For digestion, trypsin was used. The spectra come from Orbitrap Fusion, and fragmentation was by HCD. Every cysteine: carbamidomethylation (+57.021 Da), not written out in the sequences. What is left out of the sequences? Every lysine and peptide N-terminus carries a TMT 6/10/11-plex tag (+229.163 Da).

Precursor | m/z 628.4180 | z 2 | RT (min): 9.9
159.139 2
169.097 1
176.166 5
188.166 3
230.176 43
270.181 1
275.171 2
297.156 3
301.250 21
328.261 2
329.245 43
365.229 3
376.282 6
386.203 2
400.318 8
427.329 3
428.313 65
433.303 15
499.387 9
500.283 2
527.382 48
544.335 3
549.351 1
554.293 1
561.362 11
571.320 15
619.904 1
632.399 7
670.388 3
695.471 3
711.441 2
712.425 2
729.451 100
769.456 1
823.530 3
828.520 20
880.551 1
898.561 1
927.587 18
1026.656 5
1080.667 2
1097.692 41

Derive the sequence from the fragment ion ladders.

Precursor record: m/z 628.4180 | charge 2+ | neutral mass 1254.821 Da.

y ions, from the C-terminus, starting at water plus a proton (19.018):
y1 376.282: +357.264 = K(+229.16)
y2 433.303: +57.021 = G
y3 561.362: +128.059 = Q
y4 632.399: +71.037 = A
y5 729.451: +97.052 = P
y6 828.520: +99.069 = V
y7 927.587: +99.067 = V
MH+ exceeds the last y ion by 328.24, corresponding to V with the terminal +229.16

The b ladder begins at 1.007 (a proton) and is read from the N-terminus:
b1 329.245: +328.238 = V with the terminal +229.16
b2 428.313: +99.068 = V
b3 527.382: +99.069 = V
b5 695.471: +168.089 = maybe A + P; order not shown
b6 823.530: +128.059 = Q
b7 880.551: +57.021 = G
Interval from the last b ion to the full peptide (MH+ less H2O): 357.27 = K(+229.16)

matched_peptide = VVVPAQGK; calculated_mass = 1254.807 Da.

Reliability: 99%
Annotation: internal-PA (169.097) | internal-PAQ (297.156) | a1 (301.250) | b1 (329.245) | y5^2 (365.229) | y1 (376.282) | a2 (400.318) | b2 (428.313) | y2 (433.303) | a3 (499.387) | b3 (527.382) | y3-NH3 (544.335) | y3 (561.362) | p-NH3^2 (619.904) | y4 (632.399) | b5 (695.471) | y5-NH3 (712.425) | y5 (729.451) | b6 (823.530) | y6 (828.520) | b7 (880.551) | y7 (927.587)